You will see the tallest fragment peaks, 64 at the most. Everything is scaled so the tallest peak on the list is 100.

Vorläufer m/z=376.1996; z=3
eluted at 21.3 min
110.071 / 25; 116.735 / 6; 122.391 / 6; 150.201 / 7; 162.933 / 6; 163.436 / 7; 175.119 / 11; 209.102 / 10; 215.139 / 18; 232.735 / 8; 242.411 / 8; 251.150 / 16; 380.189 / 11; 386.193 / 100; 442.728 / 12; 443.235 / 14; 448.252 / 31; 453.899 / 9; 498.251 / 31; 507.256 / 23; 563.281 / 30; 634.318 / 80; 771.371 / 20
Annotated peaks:
| m/z | ion |
|---|---|
| 110.07 | imm H |
| 175.12 | y1 |
| 215.14 | a2 |
| 251.15 | internal IH |
| 386.19 | y7++ |
| 448.25 | y4 |
| 498.25 | y9-H2O++ |
| 507.26 | y9++ |
| 563.28 | y5 |
| 634.32 | y6 |
| 771.37 | y7 |
Peptide matches:
#1 IEIHADSSVR, near certain
Modified residues: none | Molecular formula: C47H79N15O17 | Theoretical neutral mass: 1125.5778 Da | Explained intensity: 79% | Neutral mass: 1125.577 Da | Order not shown by the fragments: E2-I3, S7-V9

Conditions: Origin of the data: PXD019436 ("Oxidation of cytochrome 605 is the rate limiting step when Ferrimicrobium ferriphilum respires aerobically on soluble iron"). The sample was sourced from Ferrimicrobium acidiphilum DSM 19497. The protein sample was treated with trypsin for digestion. Mass spectrometer: Orbitrap Fusion. Fragmentation method: HCD.